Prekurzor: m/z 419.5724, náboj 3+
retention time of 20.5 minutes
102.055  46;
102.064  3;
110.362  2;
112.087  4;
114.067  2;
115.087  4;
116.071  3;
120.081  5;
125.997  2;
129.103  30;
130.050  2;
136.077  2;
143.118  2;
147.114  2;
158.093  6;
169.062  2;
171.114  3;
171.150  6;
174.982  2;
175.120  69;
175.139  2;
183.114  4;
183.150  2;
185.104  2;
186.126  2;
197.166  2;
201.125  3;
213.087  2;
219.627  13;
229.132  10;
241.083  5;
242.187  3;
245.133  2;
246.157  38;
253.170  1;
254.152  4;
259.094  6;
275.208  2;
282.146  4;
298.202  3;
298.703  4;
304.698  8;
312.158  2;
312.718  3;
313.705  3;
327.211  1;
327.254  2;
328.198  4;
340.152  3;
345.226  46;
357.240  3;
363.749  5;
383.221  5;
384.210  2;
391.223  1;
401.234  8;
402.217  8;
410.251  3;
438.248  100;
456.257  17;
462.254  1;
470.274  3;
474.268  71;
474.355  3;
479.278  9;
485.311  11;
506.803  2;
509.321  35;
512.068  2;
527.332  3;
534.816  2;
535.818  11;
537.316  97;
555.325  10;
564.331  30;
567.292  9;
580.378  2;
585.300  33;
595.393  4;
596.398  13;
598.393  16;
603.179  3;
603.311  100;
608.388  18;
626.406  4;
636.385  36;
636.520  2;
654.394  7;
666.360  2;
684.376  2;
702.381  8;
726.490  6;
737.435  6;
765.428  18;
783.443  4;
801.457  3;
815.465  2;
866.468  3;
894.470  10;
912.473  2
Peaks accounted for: [(175.120, "y1"), (246.157, "y2"), (345.226, "y3"), (474.268, "y4"), (603.311, "y5"), (702.381, "y6"), (801.457, "y7"), (479.278, "y8^2"), (535.818, "y9^2"), (564.331, "y10^2"), (456.257, "b4"), (555.325, "b5"), (654.394, "b6"), (783.443, "b7"), (912.473, "b8"), (158.093, "y1-NH3"), (229.132, "y2-NH3"), (328.198, "y3-NH3"), (585.300, "y5-H2O"), (684.376, "y6-H2O"), (470.274, "y8-H2O^2"), (169.062, "b2-H2O"), (282.146, "b3-H2O"), (438.248, "b4-H2O"), (219.627, "b4-H2O^2"), (537.316, "b5-H2O"), (636.385, "b6-H2O"), (765.428, "b7-H2O"), (383.221, "b7-H2O^2"), (894.470, "b8-H2O"), (102.055, "a1"), (527.332, "a5"), (143.118, "int GL-CO"), (171.114, "int GL"), (241.083, "int EE-H2O"), (259.094, "int EE"), (112.087, "R-NH3 immonium")]
Sequences that fit: {"EGLRVVEEVAR": "near certain"}
Chemical formula: C53H93N17O18
Precursor mass error: +5.5 ppm
Share of listed intensity explained: 74%
Cleavages seen: 10 of 10
Residues whose order the peaks leave open: none

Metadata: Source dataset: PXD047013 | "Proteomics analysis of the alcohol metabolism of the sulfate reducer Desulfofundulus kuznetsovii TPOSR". organism=Desulfofundulus sp. TPOSR. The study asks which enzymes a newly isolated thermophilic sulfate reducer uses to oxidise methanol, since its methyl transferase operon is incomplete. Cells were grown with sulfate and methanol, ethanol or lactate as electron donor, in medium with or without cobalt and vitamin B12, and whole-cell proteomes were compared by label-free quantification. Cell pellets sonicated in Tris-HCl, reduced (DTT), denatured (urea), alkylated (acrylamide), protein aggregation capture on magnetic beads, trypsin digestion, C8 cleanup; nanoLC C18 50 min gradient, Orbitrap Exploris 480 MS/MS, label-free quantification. Conditions of this sample: strain: TPOSR (DSM 110707); genome: GCF_011393055.1; material: cells; treatment: lactate (20 mM) as electron donor; time: mid-exponential phase. The enzyme used for digestion was trypsin. Fragmentation by HCD; spectra measured on Orbitrap Exploris 480.